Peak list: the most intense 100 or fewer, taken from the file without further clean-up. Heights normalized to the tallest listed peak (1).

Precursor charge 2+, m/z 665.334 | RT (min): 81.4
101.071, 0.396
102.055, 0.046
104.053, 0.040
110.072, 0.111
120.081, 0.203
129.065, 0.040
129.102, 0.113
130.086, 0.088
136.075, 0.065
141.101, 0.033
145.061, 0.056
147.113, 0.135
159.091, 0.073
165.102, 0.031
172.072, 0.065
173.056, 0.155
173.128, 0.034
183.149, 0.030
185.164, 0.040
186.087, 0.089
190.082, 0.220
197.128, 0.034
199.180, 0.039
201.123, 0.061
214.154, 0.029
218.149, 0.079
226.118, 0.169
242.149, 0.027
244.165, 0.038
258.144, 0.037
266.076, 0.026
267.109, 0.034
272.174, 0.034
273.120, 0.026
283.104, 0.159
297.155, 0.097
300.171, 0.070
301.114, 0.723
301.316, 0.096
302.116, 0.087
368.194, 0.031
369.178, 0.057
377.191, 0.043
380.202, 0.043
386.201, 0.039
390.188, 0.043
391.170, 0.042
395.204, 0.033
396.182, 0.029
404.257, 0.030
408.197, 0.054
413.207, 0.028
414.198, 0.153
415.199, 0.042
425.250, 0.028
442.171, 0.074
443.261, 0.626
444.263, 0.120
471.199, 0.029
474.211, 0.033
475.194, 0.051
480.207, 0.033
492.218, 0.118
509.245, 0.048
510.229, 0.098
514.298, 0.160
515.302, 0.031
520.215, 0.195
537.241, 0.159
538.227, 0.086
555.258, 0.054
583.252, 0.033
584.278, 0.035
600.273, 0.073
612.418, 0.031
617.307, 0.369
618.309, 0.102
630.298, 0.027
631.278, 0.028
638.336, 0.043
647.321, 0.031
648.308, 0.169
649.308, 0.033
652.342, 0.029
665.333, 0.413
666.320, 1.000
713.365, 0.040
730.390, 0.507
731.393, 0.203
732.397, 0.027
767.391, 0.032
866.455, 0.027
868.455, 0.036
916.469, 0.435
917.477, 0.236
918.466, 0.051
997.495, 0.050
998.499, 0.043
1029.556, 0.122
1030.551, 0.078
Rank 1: DGQLWLCAPQAK (0.99)
PTMs: none
Elemental formula: C59H92N16O17S
Monoisotopic mass: 1328.6547 Da
Intensity explained: 60%
Bond coverage: 9 of 11
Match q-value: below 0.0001
Protein: Ubiquitin carboxyl-terminal hydrolase 9X (Usp9x, P70398)
Measured neutral mass: 1328.653 Da
Residues the ladder does not order: D1-G2, P9-Q10
Peak labels:
  101.071 imm. Q
  129.102 y1-H2O
  130.086 y1-NH3
  145.061 a2
  147.113 y1
  159.091 imm. W
  173.056 b2
  186.087 int GQ
  201.123 y2-NH3
  214.154 int QL-CO
  218.149 y2
  226.118 int PQ
  242.149 int QL
  272.174 int LW-CO
  273.120 a3
  283.104 b3-H2O
  297.155 int APQ
  300.171 int LW
  301.114 b3
  302.116 b3 isotope
  368.194 int APQA
  386.201 a4
  414.198 b4
  415.199 b4 isotope
  425.250 y4-H2O
  443.261 y4
  444.263 y4 isotope
  514.298 y5
  515.302 y5 isotope
  583.252 b5-NH3
  600.273 b5
  617.307 y6
  618.309 y6 isotope
  665.333 parent^2
  713.365 b6
  730.390 y7
  731.393 y7 isotope
  732.397 y7 2nd isotope
  916.469 y8
  917.477 y8 isotope
  1029.556 y9
  1030.551 y9 isotope

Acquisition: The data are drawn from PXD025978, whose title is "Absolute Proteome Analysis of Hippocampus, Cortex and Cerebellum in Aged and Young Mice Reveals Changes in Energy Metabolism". Taxonomy: Mus musculus. Conditions of this sample: strain: C57BL/10J; extract: SDS lysate, MED FASP LysC and trypsin digest. Enzyme used for proteolysis: trypsin. Spectra were recorded on Q Exactive HF using HCD fragmentation.